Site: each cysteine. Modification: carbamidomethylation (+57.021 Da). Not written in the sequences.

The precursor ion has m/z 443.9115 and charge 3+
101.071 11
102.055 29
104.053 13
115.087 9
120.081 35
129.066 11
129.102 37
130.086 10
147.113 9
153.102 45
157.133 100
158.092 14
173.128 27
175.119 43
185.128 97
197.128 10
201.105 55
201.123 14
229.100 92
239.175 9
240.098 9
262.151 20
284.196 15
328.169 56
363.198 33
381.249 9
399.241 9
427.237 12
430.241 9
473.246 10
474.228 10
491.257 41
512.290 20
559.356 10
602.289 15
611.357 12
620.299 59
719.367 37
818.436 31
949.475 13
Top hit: ALVPMVVEQTSR
Match probability: 99%
Mods: none; Formula: C57H100N16O18S; Calculated mass: 1328.7122 Da; Mass error: +0.3 ppm; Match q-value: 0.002; From protein: ATP-dependent Clp protease proteolytic subunit (clpP, B6EHK3); Organism: Aliivibrio salmonicida; Precursor neutral mass: 1328.713 Da
Peak annotations:
101.071 11 imm. Q
102.055 29 imm. E
104.053 13 imm. M
115.087 9 ?
120.081 35 ?
129.066 11 ?
129.102 37 ?
130.086 10 ?
147.113 9 ?
153.102 45 ?
157.133 100 a2
158.092 14 y1-17
173.128 27 ?
175.119 43 y1
185.128 97 b2
197.128 10 internal VP
201.105 55 internal PM-28
201.123 14 ?
229.100 92 internal PM
239.175 9 ?
240.098 9 ?
262.151 20 y2
284.196 15 b3
328.169 56 internal VPM
363.198 33 y3
381.249 9 b4
399.241 9 ?
427.237 12 internal VPMV
430.241 9 ?
473.246 10 y4-18
474.228 10 y4-17
491.257 41 y4
512.290 20 b5
559.356 10 ?
602.289 15 y5-18
611.357 12 b6
620.299 59 y5
719.367 37 y6
818.436 31 y7
949.475 13 y8

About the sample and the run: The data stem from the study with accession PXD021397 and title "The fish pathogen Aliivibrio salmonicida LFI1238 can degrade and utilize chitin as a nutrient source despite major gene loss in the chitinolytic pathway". The sample was taken from Aliivibrio salmonicida LFI1238. Experimental condition: strain: LFI1238; medium: minimal medium with 1% beta-chitin as sole carbon source; time: mid-exponential phase. Proteins were digested with trypsin. Data were collected with HCD fragmentation on Q Exactive.